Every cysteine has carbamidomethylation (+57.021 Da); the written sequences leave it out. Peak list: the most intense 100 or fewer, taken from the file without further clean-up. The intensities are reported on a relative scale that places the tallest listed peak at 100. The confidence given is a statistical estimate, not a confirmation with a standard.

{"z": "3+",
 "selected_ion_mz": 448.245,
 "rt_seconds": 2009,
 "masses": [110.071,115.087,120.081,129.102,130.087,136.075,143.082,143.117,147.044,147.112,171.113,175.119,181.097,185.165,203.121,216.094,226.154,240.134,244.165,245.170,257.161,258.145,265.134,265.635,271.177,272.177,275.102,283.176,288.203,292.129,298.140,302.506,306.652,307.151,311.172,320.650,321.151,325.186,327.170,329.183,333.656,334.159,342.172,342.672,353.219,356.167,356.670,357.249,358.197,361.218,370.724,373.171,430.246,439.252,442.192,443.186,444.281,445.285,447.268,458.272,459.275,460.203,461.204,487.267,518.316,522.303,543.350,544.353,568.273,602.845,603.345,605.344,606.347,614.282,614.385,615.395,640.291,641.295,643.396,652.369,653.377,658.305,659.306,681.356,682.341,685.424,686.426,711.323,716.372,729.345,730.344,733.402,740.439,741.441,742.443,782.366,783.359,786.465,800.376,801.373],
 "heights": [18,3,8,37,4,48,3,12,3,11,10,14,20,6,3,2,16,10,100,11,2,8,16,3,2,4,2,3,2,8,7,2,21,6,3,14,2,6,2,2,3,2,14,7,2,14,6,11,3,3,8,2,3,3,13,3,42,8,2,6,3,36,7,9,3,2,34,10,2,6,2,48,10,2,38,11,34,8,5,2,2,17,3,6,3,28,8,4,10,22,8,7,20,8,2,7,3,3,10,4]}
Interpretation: KEDSPTAAVSLPK (prob. 99%)
Modifications: none; Elemental formula: C58H99N15O21; Theoretical neutral mass: 1341.7140 Da; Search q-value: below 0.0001; Measured neutral mass: 1341.713 Da
Assigned peaks: internal AA-CO at 115.087, y1-H2O at 129.102, y1-NH3 at 130.087, internal AA at 143.082, internal AV-CO at 143.117, y1 at 147.112, internal AV at 171.113, y2-H2O at 226.154, b2-H2O at 240.134, y2 at 244.165, y2 M+1 at 245.170, b2 at 258.145, y5^2 at 272.177, b6-H2O^2 at 320.650, b6-H2O^2 M+1 at 321.151, internal AAVS at 329.183, b7-H2O^2 at 356.167, b7-H2O^2 M+1 at 356.670, y3 at 357.249, b3 at 373.171, b4-H2O at 442.192, y4 at 444.281, y4 M+1 at 445.285, b4 at 460.203, b4 M+1 at 461.204, y5 at 543.350, y5 M+1 at 544.353, y6 at 614.385, b6-H2O at 640.291, b6-H2O M+1 at 641.295, b6 at 658.305, b6 M+1 at 659.306, y7 at 685.424, y7 M+1 at 686.426, b7-H2O at 711.323, b7 at 729.345, b7 M+1 at 730.344, b8-H2O at 782.366, b8-NH3 at 783.359, y8 at 786.465, b8 at 800.376, b8 M+1 at 801.373

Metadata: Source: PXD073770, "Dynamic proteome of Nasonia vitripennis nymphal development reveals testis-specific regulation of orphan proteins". Source species: Nasonia vitripennis. Proteins were proteolysed with trypsin. The peptides were measured on Q Exactive HF.